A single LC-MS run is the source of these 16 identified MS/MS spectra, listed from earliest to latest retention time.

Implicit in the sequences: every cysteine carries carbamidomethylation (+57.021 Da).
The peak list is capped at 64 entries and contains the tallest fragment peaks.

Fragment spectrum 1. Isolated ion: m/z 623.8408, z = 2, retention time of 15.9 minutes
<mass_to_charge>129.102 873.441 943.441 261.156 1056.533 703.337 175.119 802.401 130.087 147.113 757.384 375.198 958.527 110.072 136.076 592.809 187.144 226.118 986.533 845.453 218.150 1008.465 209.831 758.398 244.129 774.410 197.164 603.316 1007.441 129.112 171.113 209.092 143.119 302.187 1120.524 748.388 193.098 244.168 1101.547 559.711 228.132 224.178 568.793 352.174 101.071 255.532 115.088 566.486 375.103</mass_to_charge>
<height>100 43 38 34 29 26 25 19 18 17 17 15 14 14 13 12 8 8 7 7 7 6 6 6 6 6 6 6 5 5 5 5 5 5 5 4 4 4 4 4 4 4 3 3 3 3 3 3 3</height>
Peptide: DRTGSSVVAINK
Reliability: probable
Alternative assignments: n/a
Mods: none | Mass error: -0.5 ppm | Cleavages seen: 5 of 11 | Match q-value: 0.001 | Species: Phaeodactylum tricornutum
Labelled peaks: 129.10 y1-18 | 129.11 imm R | 130.09 y1-17 | 147.11 y1 | 244.13 y2-17 | 261.16 y2 | 352.17 b7^2+ | 703.34 b7 | 774.41 a8 | 802.40 b8 | 845.45 a9 | 873.44 b9 | 958.53 y10-17 | 986.53 b10

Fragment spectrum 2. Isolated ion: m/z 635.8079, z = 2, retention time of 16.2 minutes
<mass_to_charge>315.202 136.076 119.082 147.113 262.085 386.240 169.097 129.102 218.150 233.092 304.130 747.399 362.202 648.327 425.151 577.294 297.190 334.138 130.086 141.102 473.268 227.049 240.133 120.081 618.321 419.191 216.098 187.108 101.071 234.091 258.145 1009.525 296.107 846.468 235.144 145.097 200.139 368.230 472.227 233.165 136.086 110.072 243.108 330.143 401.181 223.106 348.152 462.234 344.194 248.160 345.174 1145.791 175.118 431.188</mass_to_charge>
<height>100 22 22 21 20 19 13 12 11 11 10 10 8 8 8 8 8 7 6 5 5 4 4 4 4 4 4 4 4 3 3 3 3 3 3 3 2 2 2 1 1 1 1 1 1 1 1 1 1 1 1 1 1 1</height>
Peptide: TCYVVASQNTK
Reliability: secure
Alternative assignments: n/a
Mods: only the fixed ones | Mass error: -0.9 ppm | Cleavages seen: 8 of 10 | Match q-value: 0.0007 | Species: Phaeodactylum tricornutum
Labelled peaks: 101.07 imm Q | 129.10 y1-18 | 130.09 y1-17 | 136.08 imm Y | 147.11 y1 | 234.09 a2 | 240.13 VAS-18 internal | 248.16 y2 | 258.15 VAS internal | 262.09 b2 | 330.14 SQN internal | 344.19 y3-18 | 345.17 y3-17 | 362.20 y3 | 401.18 ASQN internal | 425.15 b3 | 431.19 SQNT internal | 577.29 y5 | 648.33 y6 | 747.40 y7 | 846.47 y8 | 1009.53 y9

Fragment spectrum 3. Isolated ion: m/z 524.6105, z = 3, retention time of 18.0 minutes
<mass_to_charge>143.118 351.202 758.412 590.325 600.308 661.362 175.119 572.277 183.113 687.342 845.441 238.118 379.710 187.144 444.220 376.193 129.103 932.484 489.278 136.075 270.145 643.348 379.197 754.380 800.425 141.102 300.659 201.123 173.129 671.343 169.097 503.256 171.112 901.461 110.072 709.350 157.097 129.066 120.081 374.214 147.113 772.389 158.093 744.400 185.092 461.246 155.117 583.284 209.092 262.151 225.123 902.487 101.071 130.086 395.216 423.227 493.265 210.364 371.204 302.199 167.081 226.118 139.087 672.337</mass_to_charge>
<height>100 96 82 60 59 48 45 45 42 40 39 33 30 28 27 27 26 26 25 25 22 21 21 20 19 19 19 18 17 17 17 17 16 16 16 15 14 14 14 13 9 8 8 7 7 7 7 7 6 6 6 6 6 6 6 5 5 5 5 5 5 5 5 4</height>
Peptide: RTGEQVTLSPEQAR
Reliability: secure
Alternative assignments: n/a
Mods: none | Mass error: +2.1 ppm | Cleavages seen: 10 of 13 | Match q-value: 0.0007 | Species: Phaeodactylum tricornutum
Labelled peaks: 101.07 imm Q | 158.09 b3^2+ | 175.12 y1 | 300.66 y5^2+ | 374.21 y3 | 444.22 b4 | 503.26 y4 | 572.28 b5 | 583.28 y5-17 | 600.31 y5 | 643.35 a6 | 671.34 b6 | 687.34 y6 | 744.40 a7 | 754.38 b7-18 | 772.39 b7 | 800.43 y7 | 901.46 y8
Further peaks fit a co-eluting peptide: LSSPATLNSR/2 at m/z 523.28, with 201.12 b2 | 262.15 y2 | 376.19 y3 | 489.28 y4 | 590.33 y5 | 661.36 y6 | 758.41 y7 | 845.44 y8

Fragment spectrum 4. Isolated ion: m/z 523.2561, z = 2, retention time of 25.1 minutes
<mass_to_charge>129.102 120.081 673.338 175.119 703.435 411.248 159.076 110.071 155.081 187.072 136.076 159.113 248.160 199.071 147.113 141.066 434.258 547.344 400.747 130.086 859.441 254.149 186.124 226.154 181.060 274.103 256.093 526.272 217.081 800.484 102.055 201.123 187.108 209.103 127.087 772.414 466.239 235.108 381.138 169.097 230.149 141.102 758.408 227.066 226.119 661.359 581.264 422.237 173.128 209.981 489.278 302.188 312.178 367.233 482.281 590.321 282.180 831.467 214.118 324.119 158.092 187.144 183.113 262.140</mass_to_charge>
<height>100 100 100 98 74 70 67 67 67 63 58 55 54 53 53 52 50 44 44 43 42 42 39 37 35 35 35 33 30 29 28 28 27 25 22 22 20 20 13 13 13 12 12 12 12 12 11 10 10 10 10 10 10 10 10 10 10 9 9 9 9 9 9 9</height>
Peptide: GESVFDVHR
Reliability: secure
Alternative assignments: n/a
Mods: none | Mass error: -1.2 ppm | Cleavages seen: 7 of 8 | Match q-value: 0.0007 | Species: Phaeodactylum tricornutum
Labelled peaks: 102.06 imm E | 110.07 imm H | 120.08 imm F | 158.09 y1-17 | 159.08 a2 | 175.12 y1 | 187.07 b2 | 256.09 b3-18 | 274.10 b3 | 312.18 y2 | 411.25 y3 | 526.27 y4 | 673.34 y5 | 772.41 y6 | 859.44 y7
Further peaks fit a co-eluting peptide: EDPGVISVTK/2 at m/z 522.78, with 147.11 y1 | 248.16 y2 | 434.26 y4 | 547.34 y5 | 703.44 y7 | 800.48 y8

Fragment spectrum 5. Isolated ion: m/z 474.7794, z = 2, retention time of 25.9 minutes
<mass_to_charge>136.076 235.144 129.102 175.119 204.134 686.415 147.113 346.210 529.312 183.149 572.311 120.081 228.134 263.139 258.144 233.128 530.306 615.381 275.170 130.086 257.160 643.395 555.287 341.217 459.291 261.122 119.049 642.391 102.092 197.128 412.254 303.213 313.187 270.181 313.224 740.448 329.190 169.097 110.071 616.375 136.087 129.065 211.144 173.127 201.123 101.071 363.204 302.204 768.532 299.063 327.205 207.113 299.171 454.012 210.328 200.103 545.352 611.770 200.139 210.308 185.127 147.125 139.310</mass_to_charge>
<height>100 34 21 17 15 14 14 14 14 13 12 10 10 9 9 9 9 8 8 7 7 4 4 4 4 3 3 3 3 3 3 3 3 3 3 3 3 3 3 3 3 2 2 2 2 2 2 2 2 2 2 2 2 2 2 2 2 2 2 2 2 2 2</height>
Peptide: VYAGVLAQK
Reliability: secure
Alternative assignments: n/a
Mods: none | Mass error: +0.2 ppm | Cleavages seen: 6 of 8 | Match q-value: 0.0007 | Species: Phaeodactylum tricornutum
Labelled peaks: 101.07 imm Q | 129.07 AG internal | 129.10 y1-18 | 130.09 y1-17 | 136.08 imm Y | 147.11 y1 | 185.13 LA internal | 200.10 AQ internal | 228.13 AGV internal | 235.14 a2 | 257.16 y2-18 | 258.14 y2-17 | 263.14 b2 | 270.18 GVL internal | 275.17 y2 | 313.19 LAQ internal | 341.22 AGVL internal | 346.21 y3 | 412.25 VLAQ internal | 459.29 y4 | 615.38 y6 | 686.42 y7

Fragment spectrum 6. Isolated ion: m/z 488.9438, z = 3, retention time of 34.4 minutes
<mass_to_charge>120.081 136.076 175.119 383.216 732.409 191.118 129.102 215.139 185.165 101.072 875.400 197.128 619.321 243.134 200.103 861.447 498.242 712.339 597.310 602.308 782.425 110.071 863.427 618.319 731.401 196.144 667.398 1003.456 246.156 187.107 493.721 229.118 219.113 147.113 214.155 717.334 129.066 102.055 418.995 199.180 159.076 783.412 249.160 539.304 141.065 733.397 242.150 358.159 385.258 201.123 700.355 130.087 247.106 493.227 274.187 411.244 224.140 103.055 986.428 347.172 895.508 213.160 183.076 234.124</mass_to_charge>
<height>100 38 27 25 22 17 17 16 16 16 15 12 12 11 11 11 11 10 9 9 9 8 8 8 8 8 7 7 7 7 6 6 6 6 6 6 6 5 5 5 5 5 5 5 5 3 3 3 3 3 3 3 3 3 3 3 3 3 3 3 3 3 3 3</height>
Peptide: VLLDEIDKQHVR
Reliability: probable
Alternative assignments: n/a
Mods: none | Mass error: -0.0 ppm | Cleavages seen: 8 of 11 | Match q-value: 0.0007 | Species: Phaeodactylum tricornutum
Labelled peaks: 101.07 imm Q | 102.06 imm E | 110.07 imm H | 175.12 y1 | 185.17 a2 | 213.16 b2 | 274.19 y2 | 411.24 y3 | 539.30 y4 | 618.32 y10-17^2+ | 667.40 y5 | 782.43 y6 | 895.51 y7

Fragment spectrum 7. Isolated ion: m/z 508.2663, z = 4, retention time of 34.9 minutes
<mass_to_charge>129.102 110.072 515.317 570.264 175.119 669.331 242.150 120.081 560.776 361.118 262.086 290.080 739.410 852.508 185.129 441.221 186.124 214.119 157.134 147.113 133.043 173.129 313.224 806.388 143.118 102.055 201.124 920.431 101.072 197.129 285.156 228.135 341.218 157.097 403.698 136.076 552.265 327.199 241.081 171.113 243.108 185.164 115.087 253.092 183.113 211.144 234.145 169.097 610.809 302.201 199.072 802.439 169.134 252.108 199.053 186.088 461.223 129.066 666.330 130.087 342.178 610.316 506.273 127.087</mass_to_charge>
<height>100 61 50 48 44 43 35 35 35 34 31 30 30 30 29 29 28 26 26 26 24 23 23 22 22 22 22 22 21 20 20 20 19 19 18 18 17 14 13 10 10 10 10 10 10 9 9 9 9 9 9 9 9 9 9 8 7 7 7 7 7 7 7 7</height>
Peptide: IAGVVGGQEVSLNHVEHER
Reliability: secure
Alternative assignments: n/a
Mods: none | Mass error: +1.0 ppm | Cleavages seen: 11 of 18 | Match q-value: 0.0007 | Species: Phaeodactylum tricornutum
Labelled peaks: 101.07 imm Q | 102.06 imm E | 110.07 imm H | 157.13 a2 | 175.12 y1 | 185.13 b2 | 214.12 VGG internal | 228.14 AGV internal | 242.15 b3 | 243.11 GGQ internal | 313.22 a4 | 341.22 b4 | 342.18 VGGQ internal | 403.70 y6^2+ | 441.22 y3 | 552.27 y9-17^2+ | 560.78 y9^2+ | 570.26 y4 | 610.32 y10^2+ | 666.33 y11-17^2+ | 669.33 y5 | 806.39 y6 | 920.43 y7

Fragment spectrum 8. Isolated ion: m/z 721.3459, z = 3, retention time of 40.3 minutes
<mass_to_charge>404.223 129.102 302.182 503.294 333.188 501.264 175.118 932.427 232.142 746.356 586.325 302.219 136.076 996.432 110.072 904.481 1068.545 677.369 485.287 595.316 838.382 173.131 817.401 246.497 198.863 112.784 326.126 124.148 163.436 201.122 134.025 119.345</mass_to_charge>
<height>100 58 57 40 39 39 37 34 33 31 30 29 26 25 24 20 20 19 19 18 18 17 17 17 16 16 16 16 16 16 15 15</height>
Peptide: TKEHVETLEVDACM[+15.9949]VATGR
Reliability: probable
Alternative assignments: n/a
Mods: oxidation on M14 | Mass error: +0.7 ppm | Cleavages seen: 7 of 18 | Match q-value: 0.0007 | Species: Phaeodactylum tricornutum
Labelled peaks: 110.07 imm H | 175.12 y1 | 232.14 y2 | 333.19 y3 | 404.22 y4 | 485.29 y5-18 | 503.29 y5 | 595.32 b5 | 817.40 y8-64 | 932.43 y9-64 | 996.43 y9

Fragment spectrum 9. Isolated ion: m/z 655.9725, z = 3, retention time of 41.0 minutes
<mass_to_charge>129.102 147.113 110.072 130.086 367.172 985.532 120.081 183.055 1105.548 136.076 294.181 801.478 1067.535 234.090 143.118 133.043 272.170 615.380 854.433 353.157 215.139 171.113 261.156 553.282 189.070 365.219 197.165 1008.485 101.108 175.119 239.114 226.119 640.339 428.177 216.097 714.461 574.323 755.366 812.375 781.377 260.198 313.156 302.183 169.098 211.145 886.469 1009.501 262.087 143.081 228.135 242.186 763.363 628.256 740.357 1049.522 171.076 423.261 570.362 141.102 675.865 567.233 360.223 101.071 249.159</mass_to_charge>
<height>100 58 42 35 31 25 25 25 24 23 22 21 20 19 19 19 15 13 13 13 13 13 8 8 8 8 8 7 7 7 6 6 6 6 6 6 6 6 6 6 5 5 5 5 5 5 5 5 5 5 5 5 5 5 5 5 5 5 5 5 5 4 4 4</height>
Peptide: CTM[+15.9949]TLTHPGGTDEALAFK
Reliability: probable
Alternative assignments: n/a
Mods: oxidation on M3 | Mass error: -0.8 ppm | Cleavages seen: 5 of 17 | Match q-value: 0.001 | Species: Phaeodactylum tricornutum
Labelled peaks: 101.11 imm K | 110.07 imm H | 120.08 imm F | 129.10 y1-18 | 130.09 y1-17 | 133.04 a1 | 147.11 y1 | 216.10 GGT internal | 234.09 a2 | 262.09 b2 | 294.18 y2 | 365.22 y3 | 428.18 PGGTD internal | 553.28 y11^2+ | 1105.55 y11

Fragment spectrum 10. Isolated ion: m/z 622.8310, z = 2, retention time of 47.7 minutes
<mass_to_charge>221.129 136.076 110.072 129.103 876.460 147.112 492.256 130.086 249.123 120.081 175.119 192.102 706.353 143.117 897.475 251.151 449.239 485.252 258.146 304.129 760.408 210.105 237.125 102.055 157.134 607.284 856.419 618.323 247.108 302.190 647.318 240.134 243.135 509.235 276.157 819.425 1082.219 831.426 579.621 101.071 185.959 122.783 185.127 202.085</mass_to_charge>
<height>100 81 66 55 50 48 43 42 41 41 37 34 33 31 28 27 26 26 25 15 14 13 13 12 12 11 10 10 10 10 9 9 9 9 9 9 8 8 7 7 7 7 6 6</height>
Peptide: TFVHLEELEK
Reliability: secure
Alternative assignments: n/a
Mods: none | Mass error: +2.1 ppm | Cleavages seen: 7 of 9 | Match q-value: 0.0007 | Species: Phaeodactylum tricornutum
Labelled peaks: 102.06 imm E | 110.07 imm H | 120.08 imm F | 129.10 y1-18 | 130.09 y1-17 | 147.11 y1 | 221.13 a2 | 243.14 LE internal | 249.12 b2 | 251.15 HL internal | 258.15 y2-18 | 276.16 y2 | 449.24 y7^2+ | 485.25 b4 | 509.24 HLEE internal | 647.32 y5 | 760.41 y6 | 856.42 b7 | 897.48 y7

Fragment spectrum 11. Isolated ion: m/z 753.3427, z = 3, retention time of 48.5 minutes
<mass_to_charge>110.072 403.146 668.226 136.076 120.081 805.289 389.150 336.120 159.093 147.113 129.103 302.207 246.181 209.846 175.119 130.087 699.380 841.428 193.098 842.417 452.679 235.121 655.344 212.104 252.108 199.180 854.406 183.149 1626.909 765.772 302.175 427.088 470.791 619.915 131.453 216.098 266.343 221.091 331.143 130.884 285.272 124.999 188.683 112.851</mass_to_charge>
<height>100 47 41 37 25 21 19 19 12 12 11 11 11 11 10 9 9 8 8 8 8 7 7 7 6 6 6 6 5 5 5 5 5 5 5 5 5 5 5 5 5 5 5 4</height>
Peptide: HNDDDAHVWSSEAGGSFTVVK
Reliability: probable
Alternative assignments: n/a
Mods: none | Mass error: +1.2 ppm | Cleavages seen: 6 of 20 | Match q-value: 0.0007 | Species: Phaeodactylum tricornutum
Labelled peaks: 110.07 imm H | 120.08 imm F | 129.10 y1-18 | 130.09 y1-17 | 147.11 y1 | 159.09 imm W | 246.18 y2 | 252.11 b2 | 403.15 b7^2+ | 452.68 b8^2+ | 668.23 b6 | 805.29 b7

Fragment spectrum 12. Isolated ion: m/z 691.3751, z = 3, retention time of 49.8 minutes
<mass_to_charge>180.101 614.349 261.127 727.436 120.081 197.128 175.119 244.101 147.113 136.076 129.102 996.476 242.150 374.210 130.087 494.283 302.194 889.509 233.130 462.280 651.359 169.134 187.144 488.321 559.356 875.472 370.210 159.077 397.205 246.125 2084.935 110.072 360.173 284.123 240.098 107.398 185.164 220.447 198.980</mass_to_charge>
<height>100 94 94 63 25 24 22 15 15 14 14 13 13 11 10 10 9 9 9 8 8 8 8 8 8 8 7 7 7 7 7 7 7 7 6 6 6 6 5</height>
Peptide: LQQLQQQGTSATTQALLSR
Reliability: probable
Alternative assignments: n/a
Mods: none | Mass error: +0.6 ppm | Cleavages seen: 6 of 18 | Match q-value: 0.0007 | Species: Phaeodactylum tricornutum
Labelled peaks: 175.12 y1 | 242.15 b2 | 370.21 b3 | 488.32 y4 | 559.36 y5 | 889.51 y8

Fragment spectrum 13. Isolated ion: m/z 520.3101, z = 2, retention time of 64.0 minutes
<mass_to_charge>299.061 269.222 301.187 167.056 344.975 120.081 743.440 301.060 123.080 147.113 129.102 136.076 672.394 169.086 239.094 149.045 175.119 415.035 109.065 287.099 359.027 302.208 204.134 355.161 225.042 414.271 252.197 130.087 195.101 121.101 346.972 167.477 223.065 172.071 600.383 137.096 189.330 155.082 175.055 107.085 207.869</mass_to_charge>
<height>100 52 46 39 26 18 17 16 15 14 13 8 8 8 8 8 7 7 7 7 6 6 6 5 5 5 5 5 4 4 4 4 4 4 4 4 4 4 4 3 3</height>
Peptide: GGGDLLLLPGK
Reliability: secure
Alternative assignments: n/a
Mods: none | Mass error: -1.6 ppm | Cleavages seen: 6 of 10 | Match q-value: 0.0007 | Species: Phaeodactylum tricornutum
Labelled peaks: 129.10 y1-18 | 130.09 y1-17 | 147.11 y1 | 172.07 b3 | 204.13 y2 | 287.10 b4 | 301.19 y3 | 414.27 y4

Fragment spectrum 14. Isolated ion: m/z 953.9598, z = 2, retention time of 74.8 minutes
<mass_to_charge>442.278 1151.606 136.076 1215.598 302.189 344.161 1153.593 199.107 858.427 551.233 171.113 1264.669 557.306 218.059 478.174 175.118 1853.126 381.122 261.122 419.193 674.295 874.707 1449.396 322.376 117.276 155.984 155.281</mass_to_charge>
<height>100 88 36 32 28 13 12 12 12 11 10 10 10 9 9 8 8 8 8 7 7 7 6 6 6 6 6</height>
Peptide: TPYGCLPIM[+15.9949]SVDDGPLR
Reliability: probable
Alternative assignments: n/a
Mods: oxidation on M9 | Mass error: +4.5 ppm | Cleavages seen: 7 of 16 | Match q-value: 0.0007 | Species: Phaeodactylum tricornutum
Labelled peaks: 136.08 imm Y | 171.11 a2 | 175.12 y1 | 199.11 b2 | 218.06 GC internal | 261.12 PY internal | 344.16 b3-18 | 381.12 YGC internal | 419.19 b4 | 442.28 y4 | 478.17 PYGC internal | 557.31 y5 | 674.30 b6-18 | 858.43 y8 | 1151.61 y11-64 | 1215.60 y11

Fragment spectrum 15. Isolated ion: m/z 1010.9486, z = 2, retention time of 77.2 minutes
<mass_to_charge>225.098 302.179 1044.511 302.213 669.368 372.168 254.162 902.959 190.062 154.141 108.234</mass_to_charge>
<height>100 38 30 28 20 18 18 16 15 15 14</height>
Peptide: SHFTGNADM[+15.9949]PYDFFLSR
Reliability: probable
Alternative assignments: n/a
Mods: oxidation on M9 | Mass error: +2.0 ppm | Cleavages seen: 4 of 16 | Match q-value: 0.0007 | Species: Phaeodactylum tricornutum
Labelled peaks: 225.10 b2 | 372.17 b3 | 669.37 y5 | 1044.51 y8

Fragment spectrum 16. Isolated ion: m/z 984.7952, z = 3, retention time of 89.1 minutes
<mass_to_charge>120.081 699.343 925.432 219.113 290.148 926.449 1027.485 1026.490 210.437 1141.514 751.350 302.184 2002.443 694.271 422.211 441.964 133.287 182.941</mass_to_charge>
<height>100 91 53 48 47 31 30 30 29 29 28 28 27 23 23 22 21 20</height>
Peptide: FAAYVNDGQNKLDDIFDTPEPYYTR
Reliability: probable
Alternative assignments: n/a
Mods: none | Mass error: +0.8 ppm | Cleavages seen: 6 of 24 | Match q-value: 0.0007 | Species: Phaeodactylum tricornutum
Labelled peaks: 120.08 imm F | 219.11 b2 | 290.15 b3 | 699.34 y5 | 925.43 y7 | 1026.49 y8 | 1027.49 y8 isotope | 1141.51 y9

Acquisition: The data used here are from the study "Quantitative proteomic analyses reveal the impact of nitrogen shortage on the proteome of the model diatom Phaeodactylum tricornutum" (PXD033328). Taxon: Phaeodactylum tricornutum. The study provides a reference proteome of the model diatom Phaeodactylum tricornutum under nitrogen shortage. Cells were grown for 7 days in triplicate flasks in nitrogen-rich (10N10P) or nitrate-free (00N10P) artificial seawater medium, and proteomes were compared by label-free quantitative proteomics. Conditions of this sample: strain: Pt1 CCMP2561; material: cells; time: 7 days. For digestion, trypsin was used. Recorded with HCD fragmentation (instrument: Q Exactive HF).